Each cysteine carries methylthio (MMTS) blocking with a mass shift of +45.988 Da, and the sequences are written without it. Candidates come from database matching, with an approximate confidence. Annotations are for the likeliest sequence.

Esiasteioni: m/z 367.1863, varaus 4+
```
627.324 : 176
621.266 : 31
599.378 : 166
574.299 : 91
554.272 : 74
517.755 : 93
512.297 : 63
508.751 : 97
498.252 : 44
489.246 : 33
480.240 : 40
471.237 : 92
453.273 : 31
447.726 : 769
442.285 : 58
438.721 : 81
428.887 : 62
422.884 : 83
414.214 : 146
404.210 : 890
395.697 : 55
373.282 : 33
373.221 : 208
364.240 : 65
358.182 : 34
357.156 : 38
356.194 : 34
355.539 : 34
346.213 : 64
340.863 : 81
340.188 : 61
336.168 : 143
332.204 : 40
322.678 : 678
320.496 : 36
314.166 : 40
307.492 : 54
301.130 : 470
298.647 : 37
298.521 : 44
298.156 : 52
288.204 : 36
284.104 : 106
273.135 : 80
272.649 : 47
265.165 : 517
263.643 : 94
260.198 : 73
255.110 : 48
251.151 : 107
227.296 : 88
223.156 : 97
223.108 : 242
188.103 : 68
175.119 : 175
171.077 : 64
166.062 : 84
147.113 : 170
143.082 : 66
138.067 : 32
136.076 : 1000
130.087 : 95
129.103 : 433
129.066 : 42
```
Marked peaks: 175.119 is y1 +R, 373.221 is y3 +PT, 265.165 is y4^2+ +R, 322.678 is y5^2+ +D, 404.210 is y6^2+ +Y, 447.726 is y7^2+ +S, 498.252 is y8^2+ +T, 301.130 is b2 +YH, 414.214 is b3 +L, 471.237 is b4 +G, 356.194 is y3-NH3, 512.297 is y4-NH3, 627.324 is y5-NH3, 314.166 is y5-NH3^2+, 395.697 is y6-NH3^2+, 438.721 is y7-H2O^2+, 489.246 is y8-H2O^2+, 517.755 is y9-H2O^2+, 574.299 is y10-H2O^2+, 554.272 is b5-H2O, 273.135 is a2, 223.156 is internal-HL-CO, 251.151 is internal-HL, 136.076 is immonium Y
Sequences that fit:
- YHLGTSYDRPTR (confidence 99%)
Theoretical neutral mass: 1464.7110 Da; Intensity explained: 65%; Neutral mass: 1464.716 Da

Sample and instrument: The sample was taken from Arabidopsis thaliana. The sample: strain: Col-0; material: seedlings, 7-day-old; extract: streptavidin pull-down of biotinylated proteins, on-bead trypsin digest. The digesting enzyme was trypsin. Data were collected with HCD fragmentation on Orbitrap Exploris 480.